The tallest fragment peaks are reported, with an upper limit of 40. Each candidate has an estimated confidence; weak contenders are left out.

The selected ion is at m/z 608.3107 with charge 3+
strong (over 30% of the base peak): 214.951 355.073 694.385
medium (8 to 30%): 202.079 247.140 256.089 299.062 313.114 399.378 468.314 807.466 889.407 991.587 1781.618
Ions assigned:
* 202.079 = a2
* 313.114 = b3-H2O
* 694.385 = y5
* 807.466 = y6
* 991.587 = y8
Peptide: DNTVGTDEALLDIYRK
Confidence in the match: 0.60
Neutral mass: 1821.910 Da

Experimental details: Material from Mycobacterium tuberculosis was analysed. Sample details: material: cells; medium: Middlebrook 7H9 with OADC; extract: whole-cell lysate, in-gel trypsin digest. Proteins were subjected to digestion with trypsin. Source instrument: Q Exactive.